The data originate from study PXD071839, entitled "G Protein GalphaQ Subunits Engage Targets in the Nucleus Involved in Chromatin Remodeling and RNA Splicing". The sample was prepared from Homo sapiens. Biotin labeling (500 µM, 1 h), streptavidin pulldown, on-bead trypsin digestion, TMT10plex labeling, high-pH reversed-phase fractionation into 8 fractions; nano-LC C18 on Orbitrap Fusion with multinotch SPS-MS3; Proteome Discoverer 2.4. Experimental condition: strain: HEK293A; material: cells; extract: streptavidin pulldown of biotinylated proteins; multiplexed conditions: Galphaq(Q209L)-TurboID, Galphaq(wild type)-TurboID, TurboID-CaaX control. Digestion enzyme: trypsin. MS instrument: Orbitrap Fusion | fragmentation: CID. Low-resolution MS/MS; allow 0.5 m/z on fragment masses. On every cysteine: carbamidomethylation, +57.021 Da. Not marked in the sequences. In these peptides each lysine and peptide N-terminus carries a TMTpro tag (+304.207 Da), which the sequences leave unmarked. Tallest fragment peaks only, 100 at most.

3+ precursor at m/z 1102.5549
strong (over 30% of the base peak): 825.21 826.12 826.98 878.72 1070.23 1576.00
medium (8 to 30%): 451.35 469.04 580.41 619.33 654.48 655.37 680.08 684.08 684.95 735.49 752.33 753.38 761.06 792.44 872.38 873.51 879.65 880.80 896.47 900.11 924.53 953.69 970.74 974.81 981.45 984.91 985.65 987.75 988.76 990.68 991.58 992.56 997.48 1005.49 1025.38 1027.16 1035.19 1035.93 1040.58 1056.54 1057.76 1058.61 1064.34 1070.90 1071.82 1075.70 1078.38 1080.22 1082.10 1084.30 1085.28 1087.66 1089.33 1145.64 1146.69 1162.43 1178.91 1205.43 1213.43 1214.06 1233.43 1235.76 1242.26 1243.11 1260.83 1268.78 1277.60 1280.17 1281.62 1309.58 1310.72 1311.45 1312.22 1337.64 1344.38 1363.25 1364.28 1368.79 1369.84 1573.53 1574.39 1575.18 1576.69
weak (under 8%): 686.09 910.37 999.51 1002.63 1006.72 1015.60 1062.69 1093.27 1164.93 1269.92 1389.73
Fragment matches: 451.35: y1, 580.41: y2, 752.33: y4, 924.53: y6, 981.45: y7, 1280.17: y18(2+), 1344.38: y20(2+), 619.33: b3, 1078.38: b8, 1337.64: b10, 990.68: b13(2+), 1277.60: b19(2+), 1309.58: y10-NH3 or a10
Suggested sequence: AQDGAAMEMQPLKSEEGGDGDEK (99%)
PTMs: only the fixed ones
Matched intensity: 12%
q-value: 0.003
Protein match: Plasma membrane calcium-transporting ATPase 1 (ATP2B1, P20020)
Organism: Homo sapiens
Residues whose order the peaks leave open: A1-D3, G4-A5, A6-E8, M9-Q10, P11-K13, S14-E16, G18-D19, G20-D21